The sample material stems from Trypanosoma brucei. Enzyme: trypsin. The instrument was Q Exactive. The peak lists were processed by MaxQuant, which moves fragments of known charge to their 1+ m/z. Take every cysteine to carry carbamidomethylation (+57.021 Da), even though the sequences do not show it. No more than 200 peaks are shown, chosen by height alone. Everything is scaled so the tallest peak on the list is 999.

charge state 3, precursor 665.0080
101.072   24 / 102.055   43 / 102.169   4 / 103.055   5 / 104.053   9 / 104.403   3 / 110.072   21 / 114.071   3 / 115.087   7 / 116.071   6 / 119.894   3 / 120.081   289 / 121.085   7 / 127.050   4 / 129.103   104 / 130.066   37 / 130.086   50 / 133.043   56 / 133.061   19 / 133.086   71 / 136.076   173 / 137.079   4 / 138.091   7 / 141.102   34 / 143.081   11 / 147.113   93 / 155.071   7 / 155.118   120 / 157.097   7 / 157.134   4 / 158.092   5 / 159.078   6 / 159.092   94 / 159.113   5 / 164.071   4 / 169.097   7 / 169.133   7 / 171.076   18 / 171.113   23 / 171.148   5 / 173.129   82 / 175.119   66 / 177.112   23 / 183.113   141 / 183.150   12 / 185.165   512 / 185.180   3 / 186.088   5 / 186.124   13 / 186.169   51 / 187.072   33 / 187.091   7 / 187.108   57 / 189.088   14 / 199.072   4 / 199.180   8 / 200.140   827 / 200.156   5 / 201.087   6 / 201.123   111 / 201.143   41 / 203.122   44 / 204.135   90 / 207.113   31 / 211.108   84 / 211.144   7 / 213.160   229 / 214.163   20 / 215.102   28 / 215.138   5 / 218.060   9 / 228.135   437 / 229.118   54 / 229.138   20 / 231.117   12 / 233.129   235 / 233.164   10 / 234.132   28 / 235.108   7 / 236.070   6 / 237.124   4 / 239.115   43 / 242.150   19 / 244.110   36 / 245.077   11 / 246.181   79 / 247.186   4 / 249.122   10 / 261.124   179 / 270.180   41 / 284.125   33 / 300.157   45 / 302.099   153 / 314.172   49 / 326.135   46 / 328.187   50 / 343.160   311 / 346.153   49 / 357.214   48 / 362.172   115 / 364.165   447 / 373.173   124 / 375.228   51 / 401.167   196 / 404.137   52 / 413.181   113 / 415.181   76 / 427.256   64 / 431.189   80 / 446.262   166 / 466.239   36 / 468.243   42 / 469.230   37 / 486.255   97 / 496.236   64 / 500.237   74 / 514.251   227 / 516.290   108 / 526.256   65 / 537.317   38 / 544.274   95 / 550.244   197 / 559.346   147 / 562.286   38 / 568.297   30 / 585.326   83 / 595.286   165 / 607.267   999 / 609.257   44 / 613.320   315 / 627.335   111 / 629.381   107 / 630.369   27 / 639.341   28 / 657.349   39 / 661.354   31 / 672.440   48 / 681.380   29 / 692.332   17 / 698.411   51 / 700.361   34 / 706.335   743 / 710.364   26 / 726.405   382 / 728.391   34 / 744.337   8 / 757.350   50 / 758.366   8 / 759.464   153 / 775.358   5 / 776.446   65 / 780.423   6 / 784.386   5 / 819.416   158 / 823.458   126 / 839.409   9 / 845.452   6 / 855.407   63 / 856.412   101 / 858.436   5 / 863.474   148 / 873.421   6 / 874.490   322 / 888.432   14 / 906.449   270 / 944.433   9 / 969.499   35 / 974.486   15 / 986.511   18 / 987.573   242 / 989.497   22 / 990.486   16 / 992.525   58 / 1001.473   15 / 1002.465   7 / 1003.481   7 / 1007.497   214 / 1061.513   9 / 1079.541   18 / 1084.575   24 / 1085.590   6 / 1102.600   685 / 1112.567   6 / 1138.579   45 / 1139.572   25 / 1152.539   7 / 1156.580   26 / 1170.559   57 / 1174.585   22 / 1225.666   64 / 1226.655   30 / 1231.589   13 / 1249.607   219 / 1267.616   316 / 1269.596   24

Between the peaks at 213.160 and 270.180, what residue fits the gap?
Taking the difference yields 57.020, in agreement with glycine (G), residue mass 57.021.

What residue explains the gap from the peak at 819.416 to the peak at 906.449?
Delta = 87.033; match: serine (S) (residue mass 87.032).

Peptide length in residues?
It contains 18 residues.

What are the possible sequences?
VIGEDVIPYTSLVGWCGK
Match confidence: very high, 99%

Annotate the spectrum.
102.06 imm E, 129.10 y1-H2O, 130.09 y1-NH3, 133.04 imm C(cam), 136.08 imm Y, 137.08 imm Y 13C, 147.11 y1, 157.10 int VG, 159.08 int GE-CO, 159.09 imm W, 171.08 int TS-H2O, 171.11 int IG, 173.13 int SL-CO, 183.11 int SL-H2O, 183.15 int IP-CO, 185.17 a2, 186.12 y2-H2O, 187.07 int GE, 187.11 y2-NH3, 189.09 int TS, 201.12 int SL, 204.14 y2, 211.14 int IP, 213.16 b2, 214.16 b2 13C, 215.10 int DV, 218.06 int CG, 233.13 int PY-CO, 234.13 int PY-CO 13C, 244.11 int GW, 245.08 int ED, 261.12 int PY, 270.18 b3, 300.16 int IGE, 302.10 int GED, 328.19 int DVI, 346.15 y3-H2O, 357.21 int SLVG, 362.17 int PYT, 364.17 y3, 401.17 int GEDV, 404.14 int GWC, 415.18 int IGED, 486.26 a5, 496.24 b5-H2O, 514.25 b5, 550.24 y4, 562.29 int PYTSL, 585.33 a6, 607.27 y5, 613.32 b6, 661.35 int PYTSLV, 698.41 a7, 706.34 y6, 726.41 b7, 819.42 y7, 823.46 b8, 888.43 y8-H2O, 906.45 y8, 986.51 b9, 989.50 y9-H2O, 1007.50 y9, 1156.58 b11-H2O, 1170.56 y10, 1249.61 y11-H2O, 1267.62 y11